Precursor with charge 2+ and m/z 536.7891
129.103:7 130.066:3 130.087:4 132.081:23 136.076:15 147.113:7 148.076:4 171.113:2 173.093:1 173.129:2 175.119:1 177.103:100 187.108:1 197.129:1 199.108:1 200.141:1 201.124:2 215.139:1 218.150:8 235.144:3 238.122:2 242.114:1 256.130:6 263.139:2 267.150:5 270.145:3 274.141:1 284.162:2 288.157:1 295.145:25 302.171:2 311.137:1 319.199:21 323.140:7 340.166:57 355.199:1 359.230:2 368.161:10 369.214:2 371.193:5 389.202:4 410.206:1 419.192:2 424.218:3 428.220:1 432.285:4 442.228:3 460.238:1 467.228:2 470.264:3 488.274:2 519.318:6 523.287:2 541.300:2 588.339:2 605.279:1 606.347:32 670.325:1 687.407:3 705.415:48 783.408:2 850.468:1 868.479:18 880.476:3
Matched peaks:
* 177.103 = a1
* 340.166 = a2
* 705.415 = y7
* 606.347 = y6
* 319.199 = y3
* 868.479 = y8
* 136.076 = Imm-Y
* 368.161 = b2
* 218.150 = y2
* 147.113 = y1
* 129.103 = y1-H2O
* 519.318 = y5
* 256.130 = VSS-H2O internal
* 432.285 = y4
* 130.087 = y1-NH3
* 389.202 = SSIT internal
* 687.407 = y7-H2O
* 270.145 = SSI-H2O internal
* 235.144 = YV-CO internal
* 467.228 = b3
* 263.139 = YV internal
* 201.124 = y2-NH3
* 588.339 = y6-H2O
* 302.171 = y3-NH3
* 215.139 = IT internal
* 288.157 = SSI internal
* 200.141 = y2-H2O
* 187.108 = VS internal
* 197.129 = IT-H2O internal
* 274.141 = VSS internal
* 173.093 = TA internal
* 850.468 = y8-H2O
Match: [+57.0215]-FYVSSITAK
Confidence in the match: 0.85
Close rivals: other, probability 0.15
Matched intensity: 76% | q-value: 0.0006 | Species: Homo sapiens | Neutral mass: 1071.564 Da

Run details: This sample is of Homo sapiens origin. Recorded for this sample: material: lens fiber cells; extract: urea-insoluble fraction. Digestion of the proteins employed trypsin. Fragment spectra were generated by HCD and measured on Q Exactive.